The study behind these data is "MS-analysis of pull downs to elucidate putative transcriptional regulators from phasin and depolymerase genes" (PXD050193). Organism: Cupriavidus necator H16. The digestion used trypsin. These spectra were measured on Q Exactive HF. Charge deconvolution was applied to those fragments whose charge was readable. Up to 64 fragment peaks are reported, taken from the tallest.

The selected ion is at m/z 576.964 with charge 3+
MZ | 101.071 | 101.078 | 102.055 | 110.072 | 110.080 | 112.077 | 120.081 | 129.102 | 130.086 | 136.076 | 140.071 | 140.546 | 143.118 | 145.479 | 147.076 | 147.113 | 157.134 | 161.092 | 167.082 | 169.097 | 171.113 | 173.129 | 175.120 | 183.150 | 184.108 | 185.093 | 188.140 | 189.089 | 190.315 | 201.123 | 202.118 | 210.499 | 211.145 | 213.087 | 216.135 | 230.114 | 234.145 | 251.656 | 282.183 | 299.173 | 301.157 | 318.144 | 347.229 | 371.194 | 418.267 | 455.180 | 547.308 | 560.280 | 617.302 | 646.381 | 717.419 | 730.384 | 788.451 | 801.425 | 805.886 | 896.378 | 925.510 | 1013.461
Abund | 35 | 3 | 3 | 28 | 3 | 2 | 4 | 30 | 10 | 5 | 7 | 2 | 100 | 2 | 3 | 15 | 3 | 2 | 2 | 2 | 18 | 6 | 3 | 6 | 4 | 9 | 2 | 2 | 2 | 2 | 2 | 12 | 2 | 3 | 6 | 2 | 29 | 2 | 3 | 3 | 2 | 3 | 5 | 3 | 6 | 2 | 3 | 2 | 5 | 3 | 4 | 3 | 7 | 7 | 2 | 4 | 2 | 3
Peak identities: 147.113 y1, 234.145 y2, 347.229 y3, 418.267 y4, 547.308 y5, 646.381 y6, 717.419 y7, 788.451 y8, 925.510 y9, 171.113 b2, 299.173 b3, 129.102 y1-H2O, 130.086 y1-NH3, 216.135 y2-H2O, 201.123 y4-NH3(2+), 143.118 a2, 161.092 internal TS-CO, 189.089 internal TS, 202.118 internal QT-CO, 230.114 internal QT, 371.194 internal AAVE, 101.071 imm Q, 102.055 imm E, 110.072 imm H
Leading candidate: GLQTSDTTHAAVEALSK
Assignment confidence: 99%
PTMs: none | Theoretical neutral mass: 1727.8690 Da | Intensity explained: 72% | Observed mass: 1727.870 Da